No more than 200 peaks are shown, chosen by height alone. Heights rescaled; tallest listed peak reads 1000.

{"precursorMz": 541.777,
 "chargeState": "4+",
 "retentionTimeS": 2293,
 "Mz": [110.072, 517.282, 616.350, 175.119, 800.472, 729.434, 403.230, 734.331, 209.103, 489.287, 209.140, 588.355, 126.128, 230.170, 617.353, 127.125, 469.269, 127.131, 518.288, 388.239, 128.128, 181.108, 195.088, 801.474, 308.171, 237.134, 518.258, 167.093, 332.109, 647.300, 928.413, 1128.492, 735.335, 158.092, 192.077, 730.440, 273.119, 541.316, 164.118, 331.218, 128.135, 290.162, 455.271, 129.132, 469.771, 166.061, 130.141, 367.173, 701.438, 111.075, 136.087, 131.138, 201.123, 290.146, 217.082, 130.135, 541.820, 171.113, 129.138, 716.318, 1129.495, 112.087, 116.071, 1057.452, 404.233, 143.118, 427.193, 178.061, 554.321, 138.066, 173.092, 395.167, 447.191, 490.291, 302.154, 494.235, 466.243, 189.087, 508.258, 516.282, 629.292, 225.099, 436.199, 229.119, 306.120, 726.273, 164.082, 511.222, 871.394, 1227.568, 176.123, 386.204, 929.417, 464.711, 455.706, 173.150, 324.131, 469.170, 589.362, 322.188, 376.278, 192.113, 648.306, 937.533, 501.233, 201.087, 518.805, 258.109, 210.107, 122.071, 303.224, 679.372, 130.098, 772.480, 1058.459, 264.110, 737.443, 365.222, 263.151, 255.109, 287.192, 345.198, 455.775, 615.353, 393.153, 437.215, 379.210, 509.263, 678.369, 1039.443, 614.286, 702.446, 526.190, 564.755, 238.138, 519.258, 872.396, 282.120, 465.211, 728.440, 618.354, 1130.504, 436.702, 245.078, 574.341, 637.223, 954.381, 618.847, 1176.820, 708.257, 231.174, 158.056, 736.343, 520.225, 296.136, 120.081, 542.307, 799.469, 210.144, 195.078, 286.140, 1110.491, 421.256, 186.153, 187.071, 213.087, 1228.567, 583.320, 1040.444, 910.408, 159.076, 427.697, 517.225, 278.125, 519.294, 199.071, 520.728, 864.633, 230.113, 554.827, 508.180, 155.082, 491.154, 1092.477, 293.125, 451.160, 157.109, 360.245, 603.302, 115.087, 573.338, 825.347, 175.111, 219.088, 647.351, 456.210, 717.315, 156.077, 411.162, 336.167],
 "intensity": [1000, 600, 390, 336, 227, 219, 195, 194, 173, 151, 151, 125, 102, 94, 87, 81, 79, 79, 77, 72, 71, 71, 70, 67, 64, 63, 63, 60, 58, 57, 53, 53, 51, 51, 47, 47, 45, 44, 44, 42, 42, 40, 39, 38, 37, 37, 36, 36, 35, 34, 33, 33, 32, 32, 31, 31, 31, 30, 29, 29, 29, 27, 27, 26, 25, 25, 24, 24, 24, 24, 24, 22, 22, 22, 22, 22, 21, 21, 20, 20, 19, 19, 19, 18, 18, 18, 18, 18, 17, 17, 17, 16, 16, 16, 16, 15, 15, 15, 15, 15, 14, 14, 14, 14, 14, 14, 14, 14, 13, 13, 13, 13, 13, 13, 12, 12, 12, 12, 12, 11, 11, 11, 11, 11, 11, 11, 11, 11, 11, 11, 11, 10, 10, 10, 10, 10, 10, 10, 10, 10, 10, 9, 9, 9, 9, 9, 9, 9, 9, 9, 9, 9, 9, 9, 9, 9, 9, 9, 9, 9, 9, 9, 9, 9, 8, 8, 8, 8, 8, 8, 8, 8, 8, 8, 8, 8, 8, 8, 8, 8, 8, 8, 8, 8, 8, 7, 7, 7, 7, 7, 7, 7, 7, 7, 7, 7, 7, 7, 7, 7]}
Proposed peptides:
1. [TMT6plex]-TGEVIAHVAEGHSEDIDR - almost certain, 99%
Molecular formula: C88[13C]4H147N26[15N]O33
Matched intensity: 86%
Cleavages seen: 17 of 17
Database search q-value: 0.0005
Protein: aldehyde dehydrogenase (NAD(+)) (KIW84_043710, A0A9D5APG0)
Position in protein: 85-102
Organism: Pisum sativum
Neutral mass: 2163.079 Da
Order not fixed by the main ion series: none
What each peak is:
| m/z | ion |
|---|---|
| 175.12 | y1 |
| 290.15 | y2 |
| 403.23 | y3 |
| 518.26 | y4 |
| 647.30 | y5 |
| 734.33 | y6 |
| 871.39 | y7 |
| 436.20 | y7++ |
| 928.41 | y8 |
| 464.71 | y8++ |
| 1057.45 | y9 |
| 1128.49 | y10 |
| 564.76 | y10++ |
| 1227.57 | y11 |
| 614.29 | y11++ |
| 331.22 | b1 |
| 388.24 | b2 |
| 517.28 | b3 |
| 616.35 | b4 |
| 729.43 | b5 |
| 800.47 | b6 |
| 937.53 | b7 |
| 469.27 | b7++ |
| 518.81 | b8++ |
| 554.32 | b9++ |
| 618.85 | b10++ |
| 647.35 | b11++ |
| 157.11 | y1-H2O |
| 158.09 | y1-NH3 |
| 273.12 | y2-NH3 |
| 386.20 | y3-NH3 |
| 501.23 | y4-NH3 |
| 629.29 | y5-H2O |
| 716.32 | y6-H2O |
| 427.19 | y7-H2O++ |
| 910.41 | y8-H2O |
| 455.71 | y8-H2O++ |
| 1039.44 | y9-H2O |
| 520.23 | y9-H2O++ |
| 1110.49 | y10-H2O |
| 303.22 | a1 |
| 360.25 | a2 |
| 489.29 | a3 |
| 588.36 | a4 |
| 701.44 | a5 |
| 772.48 | a6 |
| 143.12 | internal VA-CO |
| 159.08 | internal GE-CO |
| 167.09 | internal GH-CO |
| 171.11 | internal VA |
| 173.09 | internal AE-CO |
| 181.11 | internal AH-CO |
| 187.07 | internal GE |
| 189.09 | internal SE-CO |
| 195.09 | internal GH |
| 199.07 | internal SE-H2O |
| 201.09 | internal AE |
| 201.12 | internal EV-CO |
| 209.10 | internal AH |
| 209.14 | internal HV-CO |
| 217.08 | internal SE |
| 225.10 | internal HS |
| 229.12 | internal EV |
| 237.13 | internal HV |
| 245.08 | internal ED |
| 258.11 | internal AEG |
| 264.11 | internal GHS-H2O |
| 282.12 | internal GHS |
| 286.14 | internal GEV |
| 306.12 | internal EGH-H2O |
| 308.17 | internal AHV |
| 322.19 | internal IAH |
| 324.13 | internal EGH |
| 332.11 | internal SED |
| 379.21 | internal AHVA |
| 395.17 | internal AEGH |
| 411.16 | internal EGHS |
| 421.26 | internal VIAH |
| 437.22 | internal HVAE |
| 469.17 | internal HSED |
| 110.07 | imm(H) |
| 112.09 | imm(R-NH3) |
| 230.17 | whole tag |
| 126.13 | reporter |
| 127.13 | reporter |
| 127.13 | reporter |
| 128.13 | reporter |
| 128.14 | reporter |
| 129.13 | reporter |
| 129.14 | reporter |
| 130.14 | reporter |
| 130.14 | reporter |
| 131.14 | reporter |
| 111.08 | imm(H) iso1 |
| 176.12 | y1 iso1 |
| 210.11 | internal AH iso1 |
| 210.14 | internal HV-CO iso1 |
| 231.17 | whole tag iso1 |
| 238.14 | internal HV iso1 |
| 404.23 | y3 iso1 |
| 427.70 | y7-H2O++ iso1 |
| 436.70 | y7++ iso1 |
| 456.21 | y8-H2O++ iso1 |
| 465.21 | y8++ iso1 |
| 469.77 | b7++ iso1 |
| 490.29 | a3 iso1 |
| 518.29 | b3 iso1 |
| 519.26 | y4 iso1 |
| 519.29 | b3 iso2 |
| 520.73 | y9-H2O++ iso1 |
| 554.83 | b9++ iso1 |
| 589.36 | a4 iso1 |
| 617.35 | b4 iso1 |
| 618.35 | b4 iso2 |
| 648.31 | y5 iso1 |
| 702.45 | a5 iso1 |
| 730.44 | b5 iso1 |
| 735.34 | y6 iso1 |
| 736.34 | y6 iso2 |
| 801.47 | b6 iso1 |
| 872.40 | y7 iso1 |
| 929.42 | y8 iso1 |
| 1040.44 | y9-H2O iso1 |
| 1058.46 | y9 iso1 |
| 1129.50 | y10 iso1 |
| 1130.50 | y10 iso2 |
| 1228.57 | y11 iso1 |

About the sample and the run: The sample originates from Lathyrus oleraceus subsp. oleraceus. Sample details: material: seed protein isolate. The peptides come from proteins digested with trypsin. The instrument in this experiment was Q Exactive; ions were fragmented by HCD.